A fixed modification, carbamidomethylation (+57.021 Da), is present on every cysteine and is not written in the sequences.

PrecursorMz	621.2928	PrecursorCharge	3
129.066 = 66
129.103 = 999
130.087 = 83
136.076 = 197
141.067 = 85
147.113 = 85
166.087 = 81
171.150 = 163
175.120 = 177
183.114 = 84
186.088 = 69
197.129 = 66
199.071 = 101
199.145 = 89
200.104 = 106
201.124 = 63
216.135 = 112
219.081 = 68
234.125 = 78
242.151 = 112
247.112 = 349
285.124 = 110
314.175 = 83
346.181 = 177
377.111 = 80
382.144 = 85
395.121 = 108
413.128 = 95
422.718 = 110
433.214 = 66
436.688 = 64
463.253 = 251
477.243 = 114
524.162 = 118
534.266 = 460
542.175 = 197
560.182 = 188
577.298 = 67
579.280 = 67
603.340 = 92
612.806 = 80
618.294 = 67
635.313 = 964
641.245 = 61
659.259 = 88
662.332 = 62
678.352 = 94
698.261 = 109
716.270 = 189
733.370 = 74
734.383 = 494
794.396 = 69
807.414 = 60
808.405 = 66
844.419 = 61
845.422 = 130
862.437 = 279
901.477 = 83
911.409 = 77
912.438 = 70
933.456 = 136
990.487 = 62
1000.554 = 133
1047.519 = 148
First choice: [Acetyl]-EDGSEVGVGGAQVTGSNTR (confidence 0.80)
Precursor neutral mass: 1860.857 Da
Peak assignments:
175.120 → y1+
477.243 → y4+
534.266 → y5+
635.313 → y6+
734.383 → y7+
862.437 → y8+
990.487 → y10+
1047.519 → y11+
560.182 → b5+
659.259 → b6+
716.270 → b7+
618.294 → y6-NH3+
844.419 → y8-H2O+
845.422 → y8-NH3+
422.718 → y8-H2O++
413.128 → b4-H2O+
542.175 → b5-H2O+
641.245 → b6-H2O+
698.261 → b7-H2O+
129.066 → int GA
183.114 → int VT-H2O
186.088 → int GGA
200.104 → int AQ
201.124 → int VT

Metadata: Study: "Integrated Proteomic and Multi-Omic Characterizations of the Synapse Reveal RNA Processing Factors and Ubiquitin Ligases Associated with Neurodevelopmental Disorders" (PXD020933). The study's record names Homo sapiens and Mus musculus. The sample: material: cortex; genotype: wild type; treatment: immunoprecipitation with anti-CUL3; time: adult; extract: immunoprecipitate. The peptides result from digestion with trypsin. Instrument used: Q Exactive. Fragmentation used: HCD.